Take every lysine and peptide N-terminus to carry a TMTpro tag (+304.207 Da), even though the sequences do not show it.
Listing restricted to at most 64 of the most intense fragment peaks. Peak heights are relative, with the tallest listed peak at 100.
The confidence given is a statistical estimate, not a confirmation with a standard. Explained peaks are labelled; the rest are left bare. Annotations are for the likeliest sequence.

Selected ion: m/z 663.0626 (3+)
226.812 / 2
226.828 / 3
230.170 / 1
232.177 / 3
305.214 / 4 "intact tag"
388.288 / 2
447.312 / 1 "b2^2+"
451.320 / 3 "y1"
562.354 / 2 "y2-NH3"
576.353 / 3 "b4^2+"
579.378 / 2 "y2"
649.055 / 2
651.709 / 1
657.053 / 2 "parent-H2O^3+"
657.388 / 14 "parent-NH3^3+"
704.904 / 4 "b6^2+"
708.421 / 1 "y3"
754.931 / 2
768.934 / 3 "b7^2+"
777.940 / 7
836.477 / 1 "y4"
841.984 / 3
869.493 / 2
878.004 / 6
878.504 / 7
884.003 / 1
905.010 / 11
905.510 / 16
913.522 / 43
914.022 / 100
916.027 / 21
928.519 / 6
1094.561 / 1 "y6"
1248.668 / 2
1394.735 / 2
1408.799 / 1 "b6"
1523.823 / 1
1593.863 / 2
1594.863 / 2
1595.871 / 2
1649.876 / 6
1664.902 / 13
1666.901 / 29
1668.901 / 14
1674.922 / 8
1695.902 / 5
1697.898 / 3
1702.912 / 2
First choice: KREEQEQK
How sure: 0.90
Close rivals: n/a
Modified residues: only the fixed ones | Calculated mass: 1986.1680 Da | Explained intensity: 12% | Cleavages seen: 5 of 7 | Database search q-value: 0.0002 | Observed mass: 1986.166 Da | Residues the ladder does not order: K1-R2

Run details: Proteins were digested with trypsin. MS used: Orbitrap Fusion Lumos.